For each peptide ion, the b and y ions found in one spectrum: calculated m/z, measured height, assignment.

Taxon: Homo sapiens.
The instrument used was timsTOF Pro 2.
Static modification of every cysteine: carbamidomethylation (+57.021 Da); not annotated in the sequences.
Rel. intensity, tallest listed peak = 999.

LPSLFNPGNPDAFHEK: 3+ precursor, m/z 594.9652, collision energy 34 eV
mass = 298.1761, i = 562, assignment = b3
mass = 316.1635, i = 319, assignment = y5^2
mass = 411.2602, i = 212, assignment = b4
mass = 413.2143, i = 568, assignment = y3
mass = 422.2034, i = 712, assignment = y7^2
mass = 556.2620, i = 462, assignment = y10^2
mass = 558.3286, i = 262, assignment = b5
mass = 560.2827, i = 475, assignment = y4
mass = 613.2834, i = 425, assignment = y11^2
mass = 631.3198, i = 225, assignment = y5
mass = 672.3715, i = 699, assignment = b6
mass = 743.3597, i = 412, assignment = y13^2
mass = 746.3468, i = 999, assignment = y6
mass = 826.4457, i = 262, assignment = b8
mass = 835.4021, i = 300, assignment = y15^2
mass = 843.3995, i = 937, assignment = y7
mass = 957.4424, i = 256, assignment = y8
mass = 1014.4639, i = 275, assignment = y9
mass = 1111.5167, i = 456, assignment = y10
mass = 1152.5684, i = 119, assignment = b11
mass = 1225.5596, i = 169, assignment = y11

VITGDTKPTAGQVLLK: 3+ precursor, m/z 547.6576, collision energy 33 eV
mass = 213.1598, i = 716, assignment = b2
mass = 373.2809, i = 410, assignment = y3
mass = 463.7871, i = 522, assignment = y9^2
mass = 472.3493, i = 231, assignment = y4
mass = 585.3117, i = 171, assignment = b12^2
mass = 657.4294, i = 999, assignment = y6
mass = 664.3826, i = 477, assignment = y13^2
mass = 714.9065, i = 798, assignment = y14^2
mass = 715.3985, i = 552, assignment = b7
mass = 728.4665, i = 373, assignment = y7
mass = 829.5142, i = 388, assignment = y8
mass = 926.5670, i = 336, assignment = y9
mass = 1054.6619, i = 224, assignment = y10
mass = 1327.7579, i = 224, assignment = y13

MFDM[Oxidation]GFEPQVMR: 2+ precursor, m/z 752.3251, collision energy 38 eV
mass = 306.1594, i = 427, assignment = y2
mass = 394.1431, i = 999, assignment = b3
mass = 405.2278, i = 381, assignment = y3
mass = 541.1785, i = 526, assignment = b4
mass = 630.3392, i = 493, assignment = y5
mass = 745.2684, i = 191, assignment = b6
mass = 759.3818, i = 493, assignment = y6
mass = 874.3110, i = 730, assignment = b7
mass = 906.4502, i = 125, assignment = y7
mass = 963.4717, i = 361, assignment = y8
mass = 1099.4224, i = 368, assignment = b9
mass = 1110.5071, i = 329, assignment = y9
mass = 1225.5341, i = 250, assignment = y10

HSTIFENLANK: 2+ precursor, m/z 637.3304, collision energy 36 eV
mass = 261.1557, i = 593, assignment = y2
mass = 326.1459, i = 448, assignment = b3
mass = 332.1928, i = 999, assignment = y3
mass = 439.2299, i = 448, assignment = b4
mass = 586.2984, i = 718, assignment = b5
mass = 688.3624, i = 583, assignment = y6
mass = 715.3409, i = 687, assignment = b6
mass = 829.3839, i = 697, assignment = b7
mass = 835.4308, i = 614, assignment = y7
mass = 942.4680, i = 728, assignment = b8
mass = 948.5149, i = 603, assignment = y8
mass = 1013.5051, i = 614, assignment = b9
mass = 1049.5626, i = 656, assignment = y9
mass = 1127.5480, i = 479, assignment = b10
mass = 1136.5946, i = 635, assignment = y10

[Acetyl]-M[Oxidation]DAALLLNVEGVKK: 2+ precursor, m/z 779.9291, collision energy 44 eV
mass = 305.0802, i = 681, assignment = b2
mass = 374.2762, i = 284, assignment = y3
mass = 376.1173, i = 426, assignment = b3
mass = 431.2976, i = 482, assignment = y4
mass = 447.1544, i = 857, assignment = b4
mass = 560.2385, i = 851, assignment = b5
mass = 560.3402, i = 749, assignment = y5
mass = 659.4086, i = 403, assignment = y6
mass = 673.3226, i = 295, assignment = b6
mass = 773.4516, i = 545, assignment = y7
mass = 786.4066, i = 210, assignment = b7
mass = 886.5356, i = 999, assignment = y8
mass = 999.5179, i = 318, assignment = b9
mass = 999.6197, i = 863, assignment = y9
mass = 1112.7037, i = 358, assignment = y10
mass = 1183.7408, i = 335, assignment = y11
mass = 1185.5820, i = 426, assignment = b11
mass = 1369.8049, i = 148, assignment = y13

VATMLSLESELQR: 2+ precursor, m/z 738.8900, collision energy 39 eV
mass = 272.1605, i = 688, assignment = b3
mass = 403.2010, i = 999, assignment = b4
mass = 516.2850, i = 511, assignment = b5
mass = 545.3042, i = 921, assignment = y4
mass = 603.3171, i = 522, assignment = b6
mass = 632.3362, i = 833, assignment = y5
mass = 761.3788, i = 633, assignment = y6
mass = 845.4437, i = 821, assignment = b8
mass = 874.4629, i = 566, assignment = y7
mass = 961.4949, i = 733, assignment = y8
mass = 1074.5790, i = 710, assignment = y9
mass = 1174.6024, i = 389, assignment = b11
mass = 1205.6195, i = 866, assignment = y10
mass = 1306.6671, i = 611, assignment = y11
mass = 1377.7042, i = 377, assignment = y12

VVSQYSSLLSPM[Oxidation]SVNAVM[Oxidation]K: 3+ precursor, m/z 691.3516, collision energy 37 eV
mass = 393.2166, i = 734, assignment = y3
mass = 504.7463, i = 999, assignment = y9^2
mass = 548.2623, i = 515, assignment = y10^2
mass = 578.2966, i = 515, assignment = y5
mass = 664.3301, i = 562, assignment = b6
mass = 677.3651, i = 695, assignment = y6
mass = 751.3621, i = 273, assignment = b7
mass = 764.3971, i = 445, assignment = y7
mass = 864.4462, i = 406, assignment = b8
mass = 977.5302, i = 320, assignment = b9
mass = 1008.4853, i = 375, assignment = y9
mass = 1064.5623, i = 460, assignment = b10
mass = 1095.5173, i = 226, assignment = y10
mass = 1208.6013, i = 250, assignment = y11

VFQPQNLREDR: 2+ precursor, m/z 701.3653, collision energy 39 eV
mass = 290.1459, i = 580, assignment = y2
mass = 375.2027, i = 763, assignment = b3
mass = 419.1885, i = 612, assignment = y3
mass = 688.3737, i = 526, assignment = y5
mass = 714.3569, i = 999, assignment = b6
mass = 1027.5280, i = 709, assignment = y8
mass = 1112.5847, i = 398, assignment = b9
mass = 1155.5865, i = 269, assignment = y9
mass = 1227.6117, i = 817, assignment = b10

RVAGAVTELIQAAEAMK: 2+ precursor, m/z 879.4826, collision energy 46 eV
mass = 349.1904, i = 612, assignment = y3
mass = 549.2701, i = 999, assignment = y5
mass = 554.3409, i = 698, assignment = b6
mass = 620.3073, i = 569, assignment = y6
mass = 748.3658, i = 548, assignment = y7
mass = 784.4312, i = 945, assignment = b8
mass = 897.5153, i = 752, assignment = b9
mass = 974.5339, i = 269, assignment = y9
mass = 1010.5993, i = 580, assignment = b10
mass = 1138.6578, i = 376, assignment = b11
mass = 1209.6949, i = 398, assignment = b12
mass = 1409.7747, i = 494, assignment = b14
mass = 1480.8118, i = 376, assignment = b15
mass = 1611.8523, i = 698, assignment = b16

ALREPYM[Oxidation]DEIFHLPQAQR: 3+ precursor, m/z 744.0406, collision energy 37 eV
mass = 374.2146, i = 290, assignment = y3
mass = 425.2381, i = 238, assignment = y7^2
mass = 439.2155, i = 323, assignment = b7^2
mass = 470.2722, i = 233, assignment = b4
mass = 498.7723, i = 457, assignment = y8^2
mass = 502.2732, i = 347, assignment = y4
mass = 561.2502, i = 385, assignment = b9^2
mass = 567.3250, i = 271, assignment = b5
mass = 599.3260, i = 799, assignment = y5
mass = 619.8356, i = 376, assignment = y10^2
mass = 691.3265, i = 357, assignment = b11^2
mass = 712.4100, i = 461, assignment = y6
mass = 730.3882, i = 200, assignment = b6
mass = 759.8560, i = 999, assignment = b12^2
mass = 816.3979, i = 409, assignment = b13^2
mass = 849.4689, i = 323, assignment = y7
mass = 877.4236, i = 414, assignment = b7
mass = 945.4462, i = 257, assignment = y15^2
mass = 964.4722, i = 262, assignment = b16^2
mass = 992.4506, i = 400, assignment = b8
mass = 996.5374, i = 200, assignment = y8
mass = 1028.5015, i = 433, assignment = b17^2
mass = 1109.6215, i = 238, assignment = y9
mass = 1121.4932, i = 243, assignment = b9
mass = 1234.5773, i = 271, assignment = b10
mass = 1381.6456, i = 262, assignment = b11